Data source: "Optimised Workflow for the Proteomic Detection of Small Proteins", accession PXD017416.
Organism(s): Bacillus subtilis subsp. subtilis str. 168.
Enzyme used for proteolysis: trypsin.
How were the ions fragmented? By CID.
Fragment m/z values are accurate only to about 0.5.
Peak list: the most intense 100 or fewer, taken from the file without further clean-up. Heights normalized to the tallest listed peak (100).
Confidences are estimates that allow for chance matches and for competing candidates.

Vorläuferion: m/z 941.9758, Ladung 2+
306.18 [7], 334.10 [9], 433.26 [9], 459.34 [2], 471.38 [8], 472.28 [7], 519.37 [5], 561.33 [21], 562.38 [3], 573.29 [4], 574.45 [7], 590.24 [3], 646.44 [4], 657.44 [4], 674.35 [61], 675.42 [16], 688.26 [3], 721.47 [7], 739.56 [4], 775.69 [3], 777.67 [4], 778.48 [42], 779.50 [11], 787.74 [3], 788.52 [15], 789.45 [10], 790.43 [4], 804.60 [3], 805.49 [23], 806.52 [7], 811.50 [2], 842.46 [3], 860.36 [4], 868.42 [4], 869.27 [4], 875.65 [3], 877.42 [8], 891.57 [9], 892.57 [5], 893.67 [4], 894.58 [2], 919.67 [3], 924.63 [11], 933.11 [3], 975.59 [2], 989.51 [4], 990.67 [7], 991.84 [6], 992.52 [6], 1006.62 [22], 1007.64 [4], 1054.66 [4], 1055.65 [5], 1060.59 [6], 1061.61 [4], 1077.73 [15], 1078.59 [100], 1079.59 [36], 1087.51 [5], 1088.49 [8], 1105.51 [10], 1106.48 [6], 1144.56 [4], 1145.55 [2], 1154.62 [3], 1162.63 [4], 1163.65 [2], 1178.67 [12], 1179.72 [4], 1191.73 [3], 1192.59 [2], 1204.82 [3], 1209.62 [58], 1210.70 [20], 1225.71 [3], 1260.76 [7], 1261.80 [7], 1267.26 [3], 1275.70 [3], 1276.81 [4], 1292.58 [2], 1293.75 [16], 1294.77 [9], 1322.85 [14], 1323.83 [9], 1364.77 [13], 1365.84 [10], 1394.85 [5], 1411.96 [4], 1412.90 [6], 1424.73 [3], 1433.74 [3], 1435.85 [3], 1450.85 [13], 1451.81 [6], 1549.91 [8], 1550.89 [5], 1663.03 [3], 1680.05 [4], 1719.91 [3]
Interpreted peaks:
* 868.42 = y(7)
* 1078.59 = y(9) +PL
* 1209.62 = y(10) +M
* 1322.85 = y(11) +I
* 1450.85 = y(12) +Q
* 1549.91 = y(13) +V
* 334.10 = b(2) +[+57.0215]-LY
* 433.26 = b(3) +V
* 561.33 = b(4) +Q
* 674.35 = b(5) +I
* 805.49 = b(6) +M
* 1144.56 = b(9) +PLE
* 721.47 = y(6)-18
* 1060.59 = y(9)-18
* 1433.74 = y(12)-17
* 657.44 = b(5)-17
* 788.52 = b(6)-17
* 306.18 = a(2)
* 646.44 = a(5)
* 933.11 = precursor-18^2+
* 562.38 = b(4) isotope
* 675.42 = b(5) isotope
* 789.45 = b(6)-17 isotope
* 806.52 = b(6) isotope
* 1079.59 = y(9) isotope
* 1145.55 = b(9) isotope
* 1210.70 = y(10) isotope
* 1323.83 = y(11) isotope
* 1451.81 = y(12) isotope
* 1550.89 = y(13) isotope
ID: [+57.0215]-LYVQIMPLEDANTYR
ID confidence: 70%
Also possible: something else (confidence 30%)